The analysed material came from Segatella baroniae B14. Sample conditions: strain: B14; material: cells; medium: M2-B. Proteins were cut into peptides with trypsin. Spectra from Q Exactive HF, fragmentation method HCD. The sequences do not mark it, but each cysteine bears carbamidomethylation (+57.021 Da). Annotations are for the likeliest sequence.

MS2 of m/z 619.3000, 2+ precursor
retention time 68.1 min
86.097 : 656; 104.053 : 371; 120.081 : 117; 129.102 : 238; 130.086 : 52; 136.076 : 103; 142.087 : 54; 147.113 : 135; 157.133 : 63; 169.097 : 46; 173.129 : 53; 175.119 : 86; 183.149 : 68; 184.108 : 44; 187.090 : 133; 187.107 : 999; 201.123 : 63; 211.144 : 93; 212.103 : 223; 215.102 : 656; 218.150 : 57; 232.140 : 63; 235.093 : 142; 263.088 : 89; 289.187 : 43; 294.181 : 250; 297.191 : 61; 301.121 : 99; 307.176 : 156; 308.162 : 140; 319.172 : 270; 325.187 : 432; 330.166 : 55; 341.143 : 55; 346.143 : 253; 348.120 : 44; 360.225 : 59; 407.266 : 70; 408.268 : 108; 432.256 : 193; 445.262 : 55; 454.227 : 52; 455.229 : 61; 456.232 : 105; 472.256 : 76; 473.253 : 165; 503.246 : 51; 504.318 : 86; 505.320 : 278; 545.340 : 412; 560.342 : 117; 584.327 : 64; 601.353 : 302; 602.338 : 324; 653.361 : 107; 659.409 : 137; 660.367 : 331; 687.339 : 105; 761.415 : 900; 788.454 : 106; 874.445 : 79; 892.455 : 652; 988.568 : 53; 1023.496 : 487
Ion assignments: 187.107 [a_2]; 761.415 [y_7]; 86.097 [imm(L/I)]; 215.102 [b_2]; 892.455 [y_8]; 1023.496 [y_9]; 545.340 [y_5]; 104.053 [imm(M)]; 660.367 [y_6]; 319.172 [y_3]; 346.143 [b_3]; 432.256 [y_4]; 235.093 [int MM-CO]; 263.088 [int MM]; 175.119 [y_1]; 874.445 [y_8-H2O]; 201.123 [int IS]; 232.140 [y_2]; 330.166 [int TDL]; 173.129 [int IS-CO]; 503.246 [y_9-H2O²⁺]; 348.120 [int MTD]
Interpretation: DVMMTDLISGR
Confidence in the match: confident
Calculated monoisotopic mass: 1236.5842 Da
Matched intensity: 58%
Bond coverage: 9 of 10
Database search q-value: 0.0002
Source protein: Phosphoribosylformylglycinamidine synthase (purL, D8DXZ9)
Protein positions: 1028-1038
Organism: Segatella baroniae
Measured neutral mass: 1236.585 Da
Residues the ladder does not order: D1-V2
Looks chimeric with: ALKPENITSLEVSLAAAK (3+), giving 147.113 [y_1]; 218.150 [y_2]; 289.187 [y_3]; 360.225 [y_4]; 560.342 [y_6]; 653.361 [b_6]; 659.409 [y_7]; 788.454 [y_8]; 988.568 [y_10]